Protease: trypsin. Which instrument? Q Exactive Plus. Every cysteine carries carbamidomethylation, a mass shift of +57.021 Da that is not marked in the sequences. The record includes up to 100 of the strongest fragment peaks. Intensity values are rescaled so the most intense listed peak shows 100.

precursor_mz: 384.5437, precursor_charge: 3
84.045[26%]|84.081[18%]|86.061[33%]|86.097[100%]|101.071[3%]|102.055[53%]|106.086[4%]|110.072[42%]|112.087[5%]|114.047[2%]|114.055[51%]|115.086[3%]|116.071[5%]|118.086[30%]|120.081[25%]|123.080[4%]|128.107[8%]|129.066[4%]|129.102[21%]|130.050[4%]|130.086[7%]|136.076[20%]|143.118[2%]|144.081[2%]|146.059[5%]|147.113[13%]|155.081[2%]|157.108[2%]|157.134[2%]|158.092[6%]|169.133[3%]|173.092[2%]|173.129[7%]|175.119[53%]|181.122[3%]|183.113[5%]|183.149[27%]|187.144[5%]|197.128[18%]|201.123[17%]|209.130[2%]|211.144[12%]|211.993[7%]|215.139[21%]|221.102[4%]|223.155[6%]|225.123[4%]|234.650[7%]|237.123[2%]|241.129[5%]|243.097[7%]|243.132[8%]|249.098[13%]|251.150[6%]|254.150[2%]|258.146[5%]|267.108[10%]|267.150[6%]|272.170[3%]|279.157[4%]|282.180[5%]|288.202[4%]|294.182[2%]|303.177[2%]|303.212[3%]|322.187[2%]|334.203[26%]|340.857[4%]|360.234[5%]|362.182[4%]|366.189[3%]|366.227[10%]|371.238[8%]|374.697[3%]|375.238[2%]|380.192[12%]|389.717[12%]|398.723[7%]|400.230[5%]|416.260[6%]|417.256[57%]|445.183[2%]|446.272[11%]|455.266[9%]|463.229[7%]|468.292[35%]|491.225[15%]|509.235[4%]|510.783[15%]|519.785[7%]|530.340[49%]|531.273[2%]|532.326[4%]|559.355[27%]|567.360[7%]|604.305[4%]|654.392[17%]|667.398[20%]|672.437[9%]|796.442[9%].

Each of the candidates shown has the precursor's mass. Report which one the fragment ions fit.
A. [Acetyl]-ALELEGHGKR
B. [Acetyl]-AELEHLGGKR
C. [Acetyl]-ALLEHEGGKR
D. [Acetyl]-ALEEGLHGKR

Candidate B.

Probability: 0.99
Matched peaks:
86.097	immonium L/I
417.256	y4
102.055	immonium E
175.119	y1
114.055	b1
530.340	y5
110.072	immonium H
86.061	a1
84.045	immonium E-18
334.203	y6^2
215.139	int. EL-28
667.398	y6
84.081	immonium K-17
510.783	y9-18^2
249.098	int. EH-18
380.192	int. LEH
389.717	y7-18^2
267.108	int. EH
796.442	y7
455.266	y8^2
243.132	int. EL
243.097	b2
398.723	y7^2
519.785	y9^2
251.150	int. HL
223.155	int. HL-28
158.092	y1-17
400.230	y4-17
112.087	immonium R-17
360.234	y3
225.123	int. EL-18
362.182	int. LEH-18
509.235	int. ELEH
303.212	y2
209.130	y4^2
157.108	y1-18